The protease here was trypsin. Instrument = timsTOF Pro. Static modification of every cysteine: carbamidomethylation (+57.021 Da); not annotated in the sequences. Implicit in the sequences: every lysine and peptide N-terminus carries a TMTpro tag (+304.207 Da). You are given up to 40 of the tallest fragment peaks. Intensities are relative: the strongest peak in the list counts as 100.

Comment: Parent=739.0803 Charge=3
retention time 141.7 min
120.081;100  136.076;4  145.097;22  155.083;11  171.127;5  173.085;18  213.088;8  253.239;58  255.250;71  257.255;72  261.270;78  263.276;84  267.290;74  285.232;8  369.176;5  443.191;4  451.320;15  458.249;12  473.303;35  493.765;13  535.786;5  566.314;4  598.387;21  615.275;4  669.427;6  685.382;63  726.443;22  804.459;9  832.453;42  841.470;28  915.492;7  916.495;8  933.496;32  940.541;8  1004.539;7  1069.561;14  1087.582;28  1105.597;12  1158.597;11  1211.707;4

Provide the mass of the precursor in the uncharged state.
It is 2214.219 Da, since (m/z − 1.00728) × 3 gives that value.

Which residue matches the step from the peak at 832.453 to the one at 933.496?
Between the peaks lies a gap of 101.043, matching threonine (T), for which the residue mass is 101.048.

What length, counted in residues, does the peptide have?
Length: 16 residues.

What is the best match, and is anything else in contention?
PAPDFTATAVVDGAFK
Confidence: confident
Not ruled out: none found

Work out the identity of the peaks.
{"120.081": "imm(F)", "213.088": "PD internal", "451.320": "y1", "473.303": "b2", "598.387": "y2", "669.427": "y3", "685.382": "b4", "726.443": "y4", "804.459": "a5", "832.453": "b5", "841.470": "y5", "915.492": "b6-H2O", "933.496": "b6", "940.541": "y6", "1004.539": "b7", "1087.582": "b8-H2O", "1105.597": "b8", "1158.597": "b9-H2O", "1211.707": "y9"}

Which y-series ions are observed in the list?
y1, y2, y3, y4, y5, y6 and y9.